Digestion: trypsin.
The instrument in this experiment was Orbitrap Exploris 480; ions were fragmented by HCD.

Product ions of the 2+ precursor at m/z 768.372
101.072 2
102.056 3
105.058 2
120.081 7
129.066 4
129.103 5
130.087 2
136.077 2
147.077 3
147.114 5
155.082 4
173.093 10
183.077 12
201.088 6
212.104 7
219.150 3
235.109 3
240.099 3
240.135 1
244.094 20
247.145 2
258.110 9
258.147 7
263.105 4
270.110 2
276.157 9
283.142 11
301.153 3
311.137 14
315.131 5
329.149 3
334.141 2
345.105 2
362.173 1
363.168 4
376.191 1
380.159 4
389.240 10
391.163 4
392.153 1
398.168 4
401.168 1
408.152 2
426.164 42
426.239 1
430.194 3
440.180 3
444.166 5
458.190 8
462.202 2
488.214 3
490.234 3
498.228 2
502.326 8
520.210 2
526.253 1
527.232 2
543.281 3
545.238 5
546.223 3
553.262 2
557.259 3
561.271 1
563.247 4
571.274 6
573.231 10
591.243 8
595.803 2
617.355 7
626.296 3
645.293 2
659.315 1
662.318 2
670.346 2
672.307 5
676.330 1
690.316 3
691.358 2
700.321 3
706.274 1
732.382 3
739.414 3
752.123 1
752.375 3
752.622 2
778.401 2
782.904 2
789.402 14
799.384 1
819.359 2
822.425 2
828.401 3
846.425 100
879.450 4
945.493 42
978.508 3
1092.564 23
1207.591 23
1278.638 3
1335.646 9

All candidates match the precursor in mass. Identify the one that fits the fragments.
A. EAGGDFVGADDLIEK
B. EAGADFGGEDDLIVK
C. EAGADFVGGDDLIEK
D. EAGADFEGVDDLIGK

C, peptide EAGADFVGGDDLIEK. Matched b and y ions stand at 11 for A, 11 for B, 18 for C and 11 for D.

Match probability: 99%
Matched peaks: [(101.072, "int AG-CO"), (102.056, "a1"), (120.081, "imm F"), (129.066, "int AG"), (129.103, "y1-H2O"), (130.087, "y1-NH3"), (147.114, "y1"), (173.093, "a2"), (183.077, "b2-H2O"), (201.088, "b2"), (219.150, "int FV-CO"), (235.109, "int DF-CO"), (240.099, "b3-H2O"), (244.094, "int GAD"), (247.145, "int FV"), (258.110, "b3"), (258.147, "y2-H2O"), (263.105, "int DF"), (276.157, "y2"), (301.153, "a4"), (311.137, "b4-H2O"), (315.131, "int AGAD"), (329.149, "b4"), (334.141, "int ADF"), (345.105, "int GGDD"), (362.173, "int DFV"), (389.240, "y3"), (391.163, "int GADF"), (401.168, "int GDDL"), (426.164, "b5-H2O"), (502.326, "y4"), (563.247, "a6"), (573.231, "b6-H2O"), (591.243, "b6"), (617.355, "y5"), (662.318, "a7"), (672.307, "b7-H2O"), (690.316, "b7"), (732.382, "y6"), (789.402, "y7"), (846.425, "y8"), (945.493, "y9"), (1092.564, "y10"), (1207.591, "y11"), (1278.638, "y12"), (1335.646, "y13")]